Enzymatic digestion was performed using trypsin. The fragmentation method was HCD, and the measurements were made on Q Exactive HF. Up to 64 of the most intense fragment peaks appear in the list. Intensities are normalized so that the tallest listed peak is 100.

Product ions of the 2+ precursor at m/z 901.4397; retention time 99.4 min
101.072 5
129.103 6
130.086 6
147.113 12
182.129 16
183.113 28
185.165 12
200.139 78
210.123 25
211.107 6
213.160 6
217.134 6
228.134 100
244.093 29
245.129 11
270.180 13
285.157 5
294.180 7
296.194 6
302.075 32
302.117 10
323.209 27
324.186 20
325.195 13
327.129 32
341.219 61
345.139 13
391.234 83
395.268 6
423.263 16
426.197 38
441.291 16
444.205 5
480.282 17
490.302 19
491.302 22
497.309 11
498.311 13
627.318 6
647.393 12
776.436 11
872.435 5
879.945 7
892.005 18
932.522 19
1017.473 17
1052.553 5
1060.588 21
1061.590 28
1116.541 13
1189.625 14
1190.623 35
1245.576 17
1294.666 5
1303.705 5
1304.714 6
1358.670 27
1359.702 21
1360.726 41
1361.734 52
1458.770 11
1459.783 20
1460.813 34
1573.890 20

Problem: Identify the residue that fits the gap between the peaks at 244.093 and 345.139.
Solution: Gap: 101.046 | Match: threonine (T) | Residue mass: 101.048

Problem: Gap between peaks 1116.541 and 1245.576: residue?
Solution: The two peaks differ by 129.035; this matches glutamate (E), residue mass 129.043.

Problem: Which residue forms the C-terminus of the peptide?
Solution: Residue: lysine (K).

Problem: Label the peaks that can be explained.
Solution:
b4-H2O+	426.197
b3-H2O+	327.129
b2+	244.093
y11+	1358.670
y8+	1017.473
y10+	1245.576
y9+	1116.541
b3+	345.139
y1+	147.113
y5+	627.318
y1-H2O+	129.103
y1-NH3+	130.086
b4+	444.205
y11-CH4SO+	1294.666
immonium Q	101.072

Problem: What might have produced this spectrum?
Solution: NETVIEVFQDGYM(ox)LK - 0.99

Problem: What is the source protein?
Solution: Protein GrpE (grpE, A0A3Q8CCC1, Liquorilactobacillus hordei), residues 177 to 191.

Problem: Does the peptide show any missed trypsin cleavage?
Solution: Missed sites: 0.

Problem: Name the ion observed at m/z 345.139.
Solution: The m/z 345.139 peak is b3+, meaning the first 3 residues (NET), charge 1+.

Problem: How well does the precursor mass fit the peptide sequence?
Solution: Against the calculated m/z of 901.4375, the error is +2.5 ppm.